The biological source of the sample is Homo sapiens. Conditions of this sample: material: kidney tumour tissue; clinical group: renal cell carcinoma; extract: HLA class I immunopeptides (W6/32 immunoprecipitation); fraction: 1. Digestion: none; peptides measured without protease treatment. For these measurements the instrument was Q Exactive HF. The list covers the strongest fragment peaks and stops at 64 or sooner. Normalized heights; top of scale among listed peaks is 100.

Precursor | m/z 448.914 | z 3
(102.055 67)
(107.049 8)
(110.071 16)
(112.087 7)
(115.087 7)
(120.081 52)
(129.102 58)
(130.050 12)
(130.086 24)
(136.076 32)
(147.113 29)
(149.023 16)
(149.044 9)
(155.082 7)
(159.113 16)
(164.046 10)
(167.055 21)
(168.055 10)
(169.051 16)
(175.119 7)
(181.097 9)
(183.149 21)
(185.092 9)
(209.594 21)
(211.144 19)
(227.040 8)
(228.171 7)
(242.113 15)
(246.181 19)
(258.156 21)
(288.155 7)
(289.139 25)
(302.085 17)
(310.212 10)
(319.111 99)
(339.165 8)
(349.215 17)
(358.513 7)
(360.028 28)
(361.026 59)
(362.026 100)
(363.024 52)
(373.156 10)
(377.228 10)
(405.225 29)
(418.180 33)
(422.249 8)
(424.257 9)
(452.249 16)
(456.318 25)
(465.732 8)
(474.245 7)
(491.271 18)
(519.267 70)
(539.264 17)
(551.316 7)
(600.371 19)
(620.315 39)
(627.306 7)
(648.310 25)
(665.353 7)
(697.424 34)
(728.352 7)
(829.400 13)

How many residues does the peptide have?
12 amino acid residues.

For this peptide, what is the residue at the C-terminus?
That is lysine (K).

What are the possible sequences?
RTFNEPGSPIVK
Confidence: almost certain, 99%

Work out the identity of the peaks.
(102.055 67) E immonium
(107.049 8) unknown
(110.071 16) unknown
(112.087 7) R-NH3 immonium
(115.087 7) unknown
(120.081 52) F immonium
(129.102 58) y1-H2O
(130.050 12) unknown
(130.086 24) y1-NH3
(136.076 32) unknown
(147.113 29) y1
(149.023 16) unknown
(149.044 9) unknown
(155.082 7) unknown
(159.113 16) unknown
(164.046 10) unknown
(167.055 21) unknown
(168.055 10) unknown
(169.051 16) unknown
(175.119 7) unknown
(181.097 9) unknown
(183.149 21) unknown
(185.092 9) unknown
(209.594 21) unknown
(211.144 19) unknown
(227.040 8) unknown
(228.171 7) y2-H2O
(242.113 15) internal PGS
(246.181 19) y2
(258.156 21) b2
(288.155 7) unknown
(289.139 25) unknown
(302.085 17) unknown
(310.212 10) internal PIV
(319.111 99) unknown
(339.165 8) internal PGSP
(349.215 17) y7(2+)
(358.513 7) unknown
(360.028 28) unknown
(361.026 59) unknown
(362.026 100) unknown
(363.024 52) unknown
(373.156 10) unknown
(377.228 10) a3
(405.225 29) b3
(418.180 33) unknown
(422.249 8) unknown
(424.257 9) unknown
(452.249 16) internal PGSPI
(456.318 25) y4
(465.732 8) unknown
(474.245 7) unknown
(491.271 18) a4
(519.267 70) b4
(539.264 17) unknown
(551.316 7) internal PGSPIV
(600.371 19) y6
(620.315 39) a5
(627.306 7) unknown
(648.310 25) b5
(665.353 7) unknown
(697.424 34) y7
(728.352 7) unknown
(829.400 13) unknown

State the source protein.
PH-interacting protein (PHIP, Q8WWQ0), residues 1236 to 1247.